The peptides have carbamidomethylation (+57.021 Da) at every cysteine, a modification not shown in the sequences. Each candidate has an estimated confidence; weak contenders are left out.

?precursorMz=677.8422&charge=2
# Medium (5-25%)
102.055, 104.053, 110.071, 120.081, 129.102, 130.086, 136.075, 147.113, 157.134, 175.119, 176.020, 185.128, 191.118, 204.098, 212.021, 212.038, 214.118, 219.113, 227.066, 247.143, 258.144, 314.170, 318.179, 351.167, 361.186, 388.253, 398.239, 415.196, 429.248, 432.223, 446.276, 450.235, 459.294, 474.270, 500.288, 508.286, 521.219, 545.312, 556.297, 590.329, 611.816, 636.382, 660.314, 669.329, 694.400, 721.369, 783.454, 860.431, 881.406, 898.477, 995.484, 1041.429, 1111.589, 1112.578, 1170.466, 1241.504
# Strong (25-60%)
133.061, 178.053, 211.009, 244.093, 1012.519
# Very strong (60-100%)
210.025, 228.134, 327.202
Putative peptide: DQVNDFKGYIR
How sure: 0.99
PTMs: none
Formula: C60H91N17O19
Monoisotopic mass: 1353.6677 Da
Error: +1.6 ppm
Cleavages seen: 7 of 10
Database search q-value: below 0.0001
Order taken from the database: D1-Q2, G8-I10
Identified fragments:
- b2, 244.093
- y8, 1012.519
- F immonium, 120.081
- y1, 175.119
- y9, 1111.589
- y4, 508.286
- y6, 783.454
- y7, 898.477
- y9²⁺, 556.297
- y10-NH3²⁺, 611.816
- b7-H2O²⁺, 415.196
- Y immonium, 136.075
- y5, 636.382
- y8-NH3, 995.484
- precursor-NH3²⁺, 669.329
- b2-NH3, 227.066

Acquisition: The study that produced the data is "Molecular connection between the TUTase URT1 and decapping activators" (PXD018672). Organism of origin: Arabidopsis thaliana. Peptides were generated by digestion with trypsin.